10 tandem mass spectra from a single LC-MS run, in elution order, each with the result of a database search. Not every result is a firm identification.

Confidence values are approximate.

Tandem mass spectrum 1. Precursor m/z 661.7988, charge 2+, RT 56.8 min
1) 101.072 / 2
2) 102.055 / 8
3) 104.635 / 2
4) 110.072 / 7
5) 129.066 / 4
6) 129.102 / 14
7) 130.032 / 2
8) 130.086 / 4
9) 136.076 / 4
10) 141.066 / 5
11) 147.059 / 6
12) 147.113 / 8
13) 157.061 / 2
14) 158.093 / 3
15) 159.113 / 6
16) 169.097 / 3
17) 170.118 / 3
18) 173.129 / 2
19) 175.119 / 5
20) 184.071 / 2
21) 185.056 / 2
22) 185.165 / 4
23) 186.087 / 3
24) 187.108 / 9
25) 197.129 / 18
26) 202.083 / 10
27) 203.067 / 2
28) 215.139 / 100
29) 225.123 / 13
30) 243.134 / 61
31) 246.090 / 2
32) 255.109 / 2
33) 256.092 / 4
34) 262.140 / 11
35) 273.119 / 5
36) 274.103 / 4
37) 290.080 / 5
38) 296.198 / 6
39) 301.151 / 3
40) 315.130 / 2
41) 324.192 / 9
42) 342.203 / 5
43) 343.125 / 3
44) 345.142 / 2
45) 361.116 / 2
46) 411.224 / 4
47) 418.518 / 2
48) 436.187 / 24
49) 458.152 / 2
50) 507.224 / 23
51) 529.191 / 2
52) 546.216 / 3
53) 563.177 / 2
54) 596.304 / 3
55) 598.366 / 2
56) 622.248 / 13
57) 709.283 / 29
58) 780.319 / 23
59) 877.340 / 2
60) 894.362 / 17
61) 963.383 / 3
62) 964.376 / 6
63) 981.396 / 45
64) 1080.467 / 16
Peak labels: -
Ranking: no peptide assigned
Measured neutral mass: 1321.583 Da

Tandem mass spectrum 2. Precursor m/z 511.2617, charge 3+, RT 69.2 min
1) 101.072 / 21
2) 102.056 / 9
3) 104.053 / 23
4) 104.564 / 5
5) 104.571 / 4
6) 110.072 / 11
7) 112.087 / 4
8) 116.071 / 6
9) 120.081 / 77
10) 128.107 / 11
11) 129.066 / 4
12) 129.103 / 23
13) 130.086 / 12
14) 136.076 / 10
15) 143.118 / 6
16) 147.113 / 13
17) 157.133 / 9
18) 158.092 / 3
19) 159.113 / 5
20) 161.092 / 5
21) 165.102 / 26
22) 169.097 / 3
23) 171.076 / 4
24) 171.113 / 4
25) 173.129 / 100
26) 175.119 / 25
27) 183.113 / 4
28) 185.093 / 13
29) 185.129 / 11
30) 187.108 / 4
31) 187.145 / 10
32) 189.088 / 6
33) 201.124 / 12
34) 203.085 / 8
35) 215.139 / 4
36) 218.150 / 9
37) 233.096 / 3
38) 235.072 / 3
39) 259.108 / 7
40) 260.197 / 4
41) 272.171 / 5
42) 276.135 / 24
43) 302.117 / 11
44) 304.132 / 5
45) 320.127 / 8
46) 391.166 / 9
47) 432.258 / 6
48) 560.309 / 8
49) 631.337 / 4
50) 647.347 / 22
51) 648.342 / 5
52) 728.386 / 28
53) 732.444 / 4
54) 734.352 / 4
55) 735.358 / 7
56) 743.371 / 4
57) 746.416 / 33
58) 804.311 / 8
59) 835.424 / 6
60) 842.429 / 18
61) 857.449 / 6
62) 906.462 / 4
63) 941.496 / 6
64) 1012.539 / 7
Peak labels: -
Ranking: not identified
Measured neutral mass: 1530.763 Da

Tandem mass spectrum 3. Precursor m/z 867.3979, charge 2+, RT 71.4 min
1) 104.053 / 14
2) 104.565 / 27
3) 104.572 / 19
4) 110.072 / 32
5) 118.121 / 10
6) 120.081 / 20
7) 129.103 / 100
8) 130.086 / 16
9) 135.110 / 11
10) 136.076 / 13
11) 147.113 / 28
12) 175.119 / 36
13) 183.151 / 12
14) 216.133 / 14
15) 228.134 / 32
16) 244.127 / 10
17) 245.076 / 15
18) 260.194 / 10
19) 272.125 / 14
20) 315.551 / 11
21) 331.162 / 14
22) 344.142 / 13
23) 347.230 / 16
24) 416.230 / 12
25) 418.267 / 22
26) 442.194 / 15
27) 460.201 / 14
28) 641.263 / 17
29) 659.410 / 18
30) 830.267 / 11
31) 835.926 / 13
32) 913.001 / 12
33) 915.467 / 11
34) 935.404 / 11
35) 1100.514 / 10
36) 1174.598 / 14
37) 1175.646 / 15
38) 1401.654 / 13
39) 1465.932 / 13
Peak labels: -
Ranking: no reliable match
Measured neutral mass: 1732.781 Da

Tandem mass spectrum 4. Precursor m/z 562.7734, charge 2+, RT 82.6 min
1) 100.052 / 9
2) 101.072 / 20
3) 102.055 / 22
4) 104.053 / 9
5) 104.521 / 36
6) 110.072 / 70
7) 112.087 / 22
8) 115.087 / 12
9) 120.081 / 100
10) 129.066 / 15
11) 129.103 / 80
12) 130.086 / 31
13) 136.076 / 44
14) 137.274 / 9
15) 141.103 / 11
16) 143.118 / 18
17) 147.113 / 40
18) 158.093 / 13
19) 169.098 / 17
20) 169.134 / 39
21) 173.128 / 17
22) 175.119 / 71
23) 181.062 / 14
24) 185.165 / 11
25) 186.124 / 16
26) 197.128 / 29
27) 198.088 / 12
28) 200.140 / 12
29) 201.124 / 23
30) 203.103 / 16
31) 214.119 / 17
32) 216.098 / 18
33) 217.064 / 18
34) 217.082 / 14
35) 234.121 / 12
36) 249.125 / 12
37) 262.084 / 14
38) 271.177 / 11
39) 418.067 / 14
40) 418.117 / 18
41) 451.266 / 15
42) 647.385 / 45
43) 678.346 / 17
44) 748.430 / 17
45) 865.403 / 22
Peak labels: {"175.12": "y1 +R", "451.27": "y3 +IY", "647.39": "y5 +PV", "748.43": "y6 +T", "262.08": "b2 +M(+15.99)N", "158.09": "y1-NH3", "198.09": "b2-CH4SO", "104.05": "immonium M", "112.09": "immonium R-NH3", "136.08": "immonium Y"}
Ranking:
1. M(+15.99)NDTPVIYR, 80%
2. none of these, 20%
Measured neutral mass: 1123.532 Da

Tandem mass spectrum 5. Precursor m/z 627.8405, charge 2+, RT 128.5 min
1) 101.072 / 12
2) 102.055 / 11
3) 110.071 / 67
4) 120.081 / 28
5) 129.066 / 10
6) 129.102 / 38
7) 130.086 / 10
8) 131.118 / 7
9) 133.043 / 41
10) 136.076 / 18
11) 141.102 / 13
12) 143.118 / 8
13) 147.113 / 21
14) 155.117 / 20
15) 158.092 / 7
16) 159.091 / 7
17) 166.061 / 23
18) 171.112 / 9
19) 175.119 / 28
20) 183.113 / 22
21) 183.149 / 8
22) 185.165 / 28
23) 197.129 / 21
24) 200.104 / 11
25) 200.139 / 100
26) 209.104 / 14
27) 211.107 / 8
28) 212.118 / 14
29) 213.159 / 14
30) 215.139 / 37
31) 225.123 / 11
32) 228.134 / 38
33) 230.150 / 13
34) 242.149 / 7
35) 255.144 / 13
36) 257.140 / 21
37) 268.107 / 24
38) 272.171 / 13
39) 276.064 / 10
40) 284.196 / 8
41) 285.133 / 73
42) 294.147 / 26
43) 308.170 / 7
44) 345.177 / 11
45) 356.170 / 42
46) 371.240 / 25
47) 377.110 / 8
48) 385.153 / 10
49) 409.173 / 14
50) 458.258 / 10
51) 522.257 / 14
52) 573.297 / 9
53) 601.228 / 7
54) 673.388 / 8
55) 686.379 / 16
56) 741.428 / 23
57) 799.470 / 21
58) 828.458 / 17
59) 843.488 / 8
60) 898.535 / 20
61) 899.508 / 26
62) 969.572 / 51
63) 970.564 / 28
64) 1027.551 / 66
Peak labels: {"175.12": "y1 +R", "741.43": "y6", "828.46": "y7 +S", "1027.55": "y10 +GAA", "228.13": "b2 +NI", "158.09": "y1-NH3", "211.11": "b2-NH3", "200.14": "a2", "200.10": "internal-GAA", "242.15": "internal-IGA", "102.06": "immonium E"}
Ranking:
1. NIGAASPLNLER, 80%
2. none of these, 20%
Measured neutral mass: 1253.666 Da
Probable second peptide in the scan: FHAVILSDVPR, charge 2, m/z 627.35; its peaks: y2 272.17, b2 285.13, b3 356.17, y3 371.24, y5 573.30, y6 686.38, y7 799.47, y8 898.54, y9 969.57

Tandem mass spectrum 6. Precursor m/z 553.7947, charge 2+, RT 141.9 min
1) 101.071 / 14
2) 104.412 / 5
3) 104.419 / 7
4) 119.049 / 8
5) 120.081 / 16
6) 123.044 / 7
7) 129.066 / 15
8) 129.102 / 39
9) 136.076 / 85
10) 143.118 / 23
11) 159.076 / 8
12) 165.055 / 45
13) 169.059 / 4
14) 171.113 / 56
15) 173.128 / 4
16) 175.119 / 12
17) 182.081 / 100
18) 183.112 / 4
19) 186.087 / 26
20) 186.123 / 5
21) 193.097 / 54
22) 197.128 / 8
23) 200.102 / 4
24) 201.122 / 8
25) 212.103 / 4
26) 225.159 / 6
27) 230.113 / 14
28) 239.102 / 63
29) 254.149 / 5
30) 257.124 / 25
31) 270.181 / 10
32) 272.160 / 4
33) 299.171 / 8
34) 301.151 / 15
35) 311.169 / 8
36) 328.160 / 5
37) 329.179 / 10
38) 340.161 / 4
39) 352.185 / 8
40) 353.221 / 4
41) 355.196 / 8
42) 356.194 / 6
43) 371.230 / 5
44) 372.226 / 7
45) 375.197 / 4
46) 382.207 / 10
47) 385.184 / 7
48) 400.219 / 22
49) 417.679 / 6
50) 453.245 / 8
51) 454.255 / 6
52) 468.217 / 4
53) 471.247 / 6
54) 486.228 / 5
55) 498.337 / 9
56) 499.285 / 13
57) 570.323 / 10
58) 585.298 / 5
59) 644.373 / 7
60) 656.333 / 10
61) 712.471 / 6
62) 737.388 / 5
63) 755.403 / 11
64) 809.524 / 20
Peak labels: -
Ranking: not identified
Measured neutral mass: 1105.575 Da

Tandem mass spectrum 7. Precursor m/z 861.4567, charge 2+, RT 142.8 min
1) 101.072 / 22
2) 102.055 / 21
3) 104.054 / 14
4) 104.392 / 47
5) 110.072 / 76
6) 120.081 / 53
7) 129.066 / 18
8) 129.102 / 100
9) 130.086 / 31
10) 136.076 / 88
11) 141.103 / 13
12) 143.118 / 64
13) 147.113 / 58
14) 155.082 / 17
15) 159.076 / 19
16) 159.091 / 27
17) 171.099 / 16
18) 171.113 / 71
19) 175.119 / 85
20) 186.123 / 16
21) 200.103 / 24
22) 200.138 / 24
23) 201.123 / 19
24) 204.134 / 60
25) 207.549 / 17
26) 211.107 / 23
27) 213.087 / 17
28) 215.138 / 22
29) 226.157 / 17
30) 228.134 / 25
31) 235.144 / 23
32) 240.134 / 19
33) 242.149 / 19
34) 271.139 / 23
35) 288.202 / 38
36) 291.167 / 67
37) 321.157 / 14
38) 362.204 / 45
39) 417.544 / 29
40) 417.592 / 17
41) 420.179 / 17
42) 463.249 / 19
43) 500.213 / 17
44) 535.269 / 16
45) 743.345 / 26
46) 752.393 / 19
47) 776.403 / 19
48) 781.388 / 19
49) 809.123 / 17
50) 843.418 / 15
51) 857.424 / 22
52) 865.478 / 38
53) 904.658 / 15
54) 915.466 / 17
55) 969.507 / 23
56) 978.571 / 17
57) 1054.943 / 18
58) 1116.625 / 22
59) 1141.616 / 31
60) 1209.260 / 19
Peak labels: -
Ranking: no peptide assigned
Measured neutral mass: 1720.899 Da

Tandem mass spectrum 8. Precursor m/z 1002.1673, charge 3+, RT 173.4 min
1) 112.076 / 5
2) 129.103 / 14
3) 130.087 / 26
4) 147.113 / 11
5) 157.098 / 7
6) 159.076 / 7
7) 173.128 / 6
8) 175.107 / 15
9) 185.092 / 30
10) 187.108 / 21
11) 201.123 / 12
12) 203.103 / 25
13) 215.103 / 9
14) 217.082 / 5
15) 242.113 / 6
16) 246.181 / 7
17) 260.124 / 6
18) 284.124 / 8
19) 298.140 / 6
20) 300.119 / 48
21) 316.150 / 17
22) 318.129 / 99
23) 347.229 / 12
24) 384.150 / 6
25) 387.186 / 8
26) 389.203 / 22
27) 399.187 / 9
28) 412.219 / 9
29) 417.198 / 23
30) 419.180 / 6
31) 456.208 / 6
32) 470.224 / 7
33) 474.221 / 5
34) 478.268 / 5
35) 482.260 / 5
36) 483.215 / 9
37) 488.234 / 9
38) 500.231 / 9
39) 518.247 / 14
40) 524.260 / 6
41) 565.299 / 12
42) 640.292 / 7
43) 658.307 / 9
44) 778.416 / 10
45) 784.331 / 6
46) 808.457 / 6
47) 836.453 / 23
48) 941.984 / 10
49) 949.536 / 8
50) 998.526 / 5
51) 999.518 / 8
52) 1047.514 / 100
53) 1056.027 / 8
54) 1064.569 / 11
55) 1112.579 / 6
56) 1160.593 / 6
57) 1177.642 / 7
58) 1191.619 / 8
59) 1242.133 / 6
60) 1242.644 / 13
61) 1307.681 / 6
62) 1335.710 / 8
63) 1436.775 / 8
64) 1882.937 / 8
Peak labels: -
Ranking: unassigned
Measured neutral mass: 3003.480 Da

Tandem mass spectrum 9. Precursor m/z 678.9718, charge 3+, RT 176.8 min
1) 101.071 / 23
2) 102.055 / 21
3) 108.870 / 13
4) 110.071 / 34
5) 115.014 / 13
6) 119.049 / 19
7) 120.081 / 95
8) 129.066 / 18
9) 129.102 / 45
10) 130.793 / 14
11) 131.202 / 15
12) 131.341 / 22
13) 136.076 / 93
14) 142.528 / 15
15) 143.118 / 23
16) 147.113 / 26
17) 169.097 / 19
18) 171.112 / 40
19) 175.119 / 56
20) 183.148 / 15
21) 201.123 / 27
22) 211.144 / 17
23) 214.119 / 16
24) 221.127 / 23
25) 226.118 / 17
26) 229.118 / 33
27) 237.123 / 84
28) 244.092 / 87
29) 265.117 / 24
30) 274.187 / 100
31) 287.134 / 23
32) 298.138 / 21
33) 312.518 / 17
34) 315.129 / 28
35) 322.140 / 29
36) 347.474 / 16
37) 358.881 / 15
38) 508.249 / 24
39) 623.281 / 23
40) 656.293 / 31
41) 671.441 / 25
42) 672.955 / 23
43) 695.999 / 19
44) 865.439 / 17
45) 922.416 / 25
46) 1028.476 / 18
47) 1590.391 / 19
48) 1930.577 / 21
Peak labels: {"175.12": "y1 +R", "274.19": "y2 +V", "1028.48": "y8", "656.29": "y11++ +PAD", "129.07": "b2 +AG", "244.09": "b3 +D", "315.13": "b4 +A", "101.07": "a2", "287.13": "a4", "143.12": "internal-AV-CO", "169.10": "internal-PA", "171.11": "internal-AV", "110.07": "immonium H", "120.08": "immonium F", "136.08": "immonium Y"}
Ranking:
1. AGDAVYFPADC(+57.02)HGVWDVR, 80%
2. none of these, 20%
Measured neutral mass: 2033.894 Da

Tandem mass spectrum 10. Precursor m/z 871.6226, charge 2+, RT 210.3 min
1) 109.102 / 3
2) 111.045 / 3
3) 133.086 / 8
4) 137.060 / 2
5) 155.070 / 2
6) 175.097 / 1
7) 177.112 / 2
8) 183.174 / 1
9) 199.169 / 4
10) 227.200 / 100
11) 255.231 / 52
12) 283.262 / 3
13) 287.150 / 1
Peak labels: -
Ranking: no reliable match
Measured neutral mass: 1741.231 Da

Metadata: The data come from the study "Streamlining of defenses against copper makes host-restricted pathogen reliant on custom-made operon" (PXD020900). The sample was obtained from Bordetella bronchiseptica. The study examines how Bordetella species cope with copper excess. Bacteria grown in Stainer-Scholte medium with or without 2 mM CuSO4 were analysed by shotgun proteomics of soluble and insoluble fractions to find copper-induced proteins. Sample details: material: cells; medium: Stainer-Scholte medium. Enzyme: trypsin. Data were collected on Q Exactive.